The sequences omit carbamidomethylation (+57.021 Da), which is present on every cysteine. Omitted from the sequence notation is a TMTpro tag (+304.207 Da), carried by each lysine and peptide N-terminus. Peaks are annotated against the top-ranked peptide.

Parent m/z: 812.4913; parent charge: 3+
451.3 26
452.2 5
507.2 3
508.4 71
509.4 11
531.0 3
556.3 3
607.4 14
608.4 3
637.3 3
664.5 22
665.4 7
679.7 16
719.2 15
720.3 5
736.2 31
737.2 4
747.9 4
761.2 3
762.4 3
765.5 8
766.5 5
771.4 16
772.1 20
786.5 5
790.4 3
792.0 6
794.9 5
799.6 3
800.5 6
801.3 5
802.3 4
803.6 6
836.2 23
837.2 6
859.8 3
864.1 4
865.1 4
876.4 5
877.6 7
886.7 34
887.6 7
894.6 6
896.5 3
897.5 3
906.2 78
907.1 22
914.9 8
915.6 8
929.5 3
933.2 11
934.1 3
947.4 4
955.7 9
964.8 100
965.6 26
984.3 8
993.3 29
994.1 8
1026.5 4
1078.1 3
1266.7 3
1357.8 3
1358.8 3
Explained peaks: y1 = 451.3, y1 13C = 452.2, y2 = 508.4, y2 13C = 509.4, y3 = 607.4, y3 13C = 608.4, y4 = 664.5, y4 13C = 665.4, b10++ = 679.7, b11++ = 736.2, y5 = 765.5, y5 13C = 766.5, b12++ = 771.4, b13++ = 836.2, b14++ = 886.7, y6 = 894.6, b15-H2O++ = 906.2, b6 = 929.5, b16-H2O++ = 955.7, b16++ = 964.8, y7 = 965.6, b17++ = 993.3, b10 = 1357.8, b10 13C = 1358.8
Rank 1: LSTLPITVDILAETGVGK (prob. 99%)
Mods: only the fixed ones
Molecular formula: C98[13C]14H193N21[15N]4O33
Precursor error: -0.9 ppm
Bonds covered: 9 of 17
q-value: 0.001
Species: Homo sapiens

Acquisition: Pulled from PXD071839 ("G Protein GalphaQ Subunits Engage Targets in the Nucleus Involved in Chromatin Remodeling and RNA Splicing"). Species: Homo sapiens. Conditions of this sample: strain: HEK293A; material: cells; extract: streptavidin pulldown of biotinylated proteins; multiplexed conditions: Galphaq(Q209L)-TurboID, Galphaq(wild type)-TurboID, TurboID-CaaX control. Digested with trypsin. Spectra were acquired by CID fragmentation; the instrument was Orbitrap Fusion. MS2 resolution: low (0.5 m/z tolerance).